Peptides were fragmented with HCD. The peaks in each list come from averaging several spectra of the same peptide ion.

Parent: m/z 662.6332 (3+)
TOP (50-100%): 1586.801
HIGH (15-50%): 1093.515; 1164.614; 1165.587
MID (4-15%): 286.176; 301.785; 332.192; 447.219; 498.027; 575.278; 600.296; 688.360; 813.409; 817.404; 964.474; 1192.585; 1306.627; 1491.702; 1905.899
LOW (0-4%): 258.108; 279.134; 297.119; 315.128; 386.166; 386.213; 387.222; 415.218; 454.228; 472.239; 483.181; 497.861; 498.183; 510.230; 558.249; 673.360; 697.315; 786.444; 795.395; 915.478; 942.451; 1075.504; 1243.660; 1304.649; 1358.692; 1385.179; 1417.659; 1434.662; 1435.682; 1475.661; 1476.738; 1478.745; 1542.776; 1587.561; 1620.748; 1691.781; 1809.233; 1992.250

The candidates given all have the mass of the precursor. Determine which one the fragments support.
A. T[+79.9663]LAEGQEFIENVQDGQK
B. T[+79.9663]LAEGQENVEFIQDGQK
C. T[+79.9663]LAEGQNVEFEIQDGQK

T[+79.9663]LAEGQNVEFEIQDGQK, option C. A count of matched b and y ions gives 8 for A, 10 for B and 12 for C.

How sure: 0.99
Labelled peaks: 258.11 -> internal-AEG, 279.13 -> y5-H2O^2, 297.12 -> internal-EGQ-H2O, 315.13 -> internal-EGQ, 332.19 -> y3, 386.17 -> internal-AEGQ, 447.22 -> y4, 454.23 -> b5-H3PO4, 558.25 -> y5-NH3, 575.28 -> y5, 688.36 -> y6, 795.40 -> b8-H3PO4, 817.40 -> y7, 964.47 -> y8, 1075.50 -> y9-H2O, 1093.52 -> y9, 1192.59 -> y10, 1306.63 -> y11, 1417.66 -> y12-NH3, 1491.70 -> y13, 1620.75 -> y14, 1691.78 -> y15